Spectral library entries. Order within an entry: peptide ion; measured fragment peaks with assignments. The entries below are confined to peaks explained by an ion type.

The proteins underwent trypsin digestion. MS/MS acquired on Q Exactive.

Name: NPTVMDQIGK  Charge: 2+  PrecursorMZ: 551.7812
691.346[100] = y6
790.413[45] = y7
560.303[45] = y5
204.134[45] = y2
375.133[34] = internal MDQ
317.218[32] = y3
195.076[28] = b2-NH3
891.466[26] = y8
428.249[24] = y4-NH3
244.093[23] = internal DQ
212.103[21] = b2
173.128[19] = internal TV-CO
295.140[18] = b3-H2O
445.276[15] = y4
199.108[14] = internal PT
171.112[12] = internal IG
186.123[11] = y2-H2O
474.200[9] = internal VMDQ
181.097[9] = internal PT-H2O
201.123[9] = internal TV
488.218[8] = internal MDQI
296.124[8] = b3-NH3
247.075[7] = internal MD
183.113[6] = internal TV-H2O
P(correct): 99%

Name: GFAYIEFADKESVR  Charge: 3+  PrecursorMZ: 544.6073
177.102[100] = a2
618.358[71] = y5
951.488[58] = y8
804.424[55] = y7
205.097[49] = b2
733.383[49] = y6
249.160[48] = internal YI-CO
1080.531[46] = y9
207.113[39] = internal AY-CO
175.119[32] = y1
235.108[29] = internal AY
243.133[13] = internal IE
361.218[13] = y3
215.139[13] = internal IE-CO
277.153[8] = internal YI
P(correct): 99%

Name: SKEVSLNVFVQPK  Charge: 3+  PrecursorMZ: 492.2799
244.166[100] = y2
618.361[70] = y5
471.294[31] = y4
355.196[29] = y3-NH3
219.150[27] = internal VF-CO
354.214[20] = y3-H2O
226.154[17] = y2-H2O
247.143[14] = internal VF
375.202[14] = internal FVQ
228.134[14] = internal LN
216.134[13] = b2
531.276[13] = b5
173.128[12] = internal SL-CO
201.123[11] = internal SL
183.113[10] = internal SL-H2O
831.465[7] = y7
327.167[6] = b3-H2O
444.245[6] = b4
345.176[5] = b3
229.117[5] = internal EV
513.266[5] = b5-H2O
211.108[5] = internal EV-H2O
361.187[4] = internal NVF
P(correct): 99%

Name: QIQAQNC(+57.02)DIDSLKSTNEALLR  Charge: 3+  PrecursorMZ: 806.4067
903.489[100] = y8
1031.585[46] = y9
214.155[28] = a2
1346.719[27] = y12
353.181[26] = b3-NH3
1231.712[22] = y11
816.455[17] = y7
472.326[16] = y4
175.119[15] = y1
225.122[13] = b2-NH3
224.140[12] = b2-H2O
1144.677[11] = y10
242.150[11] = b2
715.412[10] = y6
2159.031[10] = y19-NH3
352.199[10] = b3-H2O
390.106[9] = internal NC(+57.02)D
940.388[6] = b8-H2O
275.080[6] = internal NC(+57.02)
200.103[6] = internal QA
370.205[6] = b3
1329.707[4] = y12-NH3
601.366[4] = y5
1024.492[4] = y18++
551.287[4] = b5-H2O
1574.836[4] = y14
924.963[3] = y16++
P(correct): 99%